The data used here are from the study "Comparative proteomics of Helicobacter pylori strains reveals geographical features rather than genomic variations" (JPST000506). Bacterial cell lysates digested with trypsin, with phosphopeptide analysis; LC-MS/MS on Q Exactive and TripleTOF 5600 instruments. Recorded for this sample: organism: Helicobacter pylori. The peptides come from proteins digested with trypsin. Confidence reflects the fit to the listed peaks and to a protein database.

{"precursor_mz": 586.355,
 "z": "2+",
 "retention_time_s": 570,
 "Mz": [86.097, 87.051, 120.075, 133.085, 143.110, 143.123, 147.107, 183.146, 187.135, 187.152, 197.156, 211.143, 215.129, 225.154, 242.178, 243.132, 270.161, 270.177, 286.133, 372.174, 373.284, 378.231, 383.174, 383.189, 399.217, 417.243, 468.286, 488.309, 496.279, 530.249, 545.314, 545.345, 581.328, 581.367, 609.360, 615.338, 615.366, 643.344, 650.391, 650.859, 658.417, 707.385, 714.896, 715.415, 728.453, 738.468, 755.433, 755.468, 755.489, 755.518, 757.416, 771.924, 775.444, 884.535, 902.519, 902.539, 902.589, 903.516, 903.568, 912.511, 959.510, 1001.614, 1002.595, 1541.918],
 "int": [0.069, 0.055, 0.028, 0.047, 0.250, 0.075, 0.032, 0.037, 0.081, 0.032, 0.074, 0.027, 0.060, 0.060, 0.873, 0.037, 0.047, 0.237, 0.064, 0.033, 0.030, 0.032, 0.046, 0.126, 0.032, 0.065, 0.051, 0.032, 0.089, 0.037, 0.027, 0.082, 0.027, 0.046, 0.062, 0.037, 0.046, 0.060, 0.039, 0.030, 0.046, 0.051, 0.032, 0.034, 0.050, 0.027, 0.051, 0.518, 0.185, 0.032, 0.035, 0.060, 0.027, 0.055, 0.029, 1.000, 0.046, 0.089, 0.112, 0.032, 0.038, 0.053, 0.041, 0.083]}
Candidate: (+57.02)-LVFPLGDLLK, good, 85%
PTMs: carbamidomethylation on the N-terminus | Formula: C57H94N12O14 | Calculated monoisotopic mass: 1170.7012 Da | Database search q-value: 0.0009 | Protein's organism: Helicobacter pylori | Neutral mass: 1170.695 Da
Fragment assignments: {"y3": 373.284, "y4": 488.309, "y5": 545.314, "y6": 658.417, "y7": 755.468, "y7++": 378.231, "y8": 902.539, "y9": 1001.614, "b2": 270.177, "b3": 417.243, "b8": 912.511, "y7-NH3": 738.468, "y8-H2O": 884.535, "b4-H2O": 496.279, "b5-H2O": 609.360, "a1": 143.123, "a2": 242.178, "int(PL-CO)": 183.146, "int(PL)": 211.143, "int(PLGD)": 383.189, "Imm-L/I": 86.097}